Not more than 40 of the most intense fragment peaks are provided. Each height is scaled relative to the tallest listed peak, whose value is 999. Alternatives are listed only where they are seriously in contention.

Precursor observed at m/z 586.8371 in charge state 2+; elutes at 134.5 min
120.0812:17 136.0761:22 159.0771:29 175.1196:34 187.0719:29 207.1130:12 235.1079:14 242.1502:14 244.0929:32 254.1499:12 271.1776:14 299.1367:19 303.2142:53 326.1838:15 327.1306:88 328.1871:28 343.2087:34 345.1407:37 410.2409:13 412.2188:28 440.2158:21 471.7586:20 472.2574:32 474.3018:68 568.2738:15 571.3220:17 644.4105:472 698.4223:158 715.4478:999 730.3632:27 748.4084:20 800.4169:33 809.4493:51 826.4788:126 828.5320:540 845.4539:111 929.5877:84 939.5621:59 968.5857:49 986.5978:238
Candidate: DAGTIAGLSVLR
Probability: 0.99
Modified residues: none; Molecular formula: C50H89N15O17; Calculated mass: 1171.6561 Da; Mass error: +3.0 ppm; Backbone bonds with an ion: 7 of 11
Peaks accounted for: 175.1196 y1 | 474.3018 y4 | 644.4105 y6 | 715.4478 y7 | 828.5320 y8 | 929.5877 y9 | 986.5978 y10 | 187.0719 b2 | 244.0929 b3 | 345.1407 b4 | 271.1776 y2-NH3 | 698.4223 y7-NH3 | 968.5857 y10-H2O | 327.1306 b4-H2O | 440.2158 b5-H2O | 568.2738 b7-H2O | 159.0771 a2 | 242.1502 int(IAG)

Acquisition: Species listed for the study: Homo sapiens and Toxoplasma gondii RH. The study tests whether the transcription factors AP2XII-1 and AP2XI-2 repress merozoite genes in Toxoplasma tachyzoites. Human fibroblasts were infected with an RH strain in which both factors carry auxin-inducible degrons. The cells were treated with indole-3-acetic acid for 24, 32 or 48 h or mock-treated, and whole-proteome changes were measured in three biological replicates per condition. Digest: trypsin. These spectra were measured on Q Exactive HF.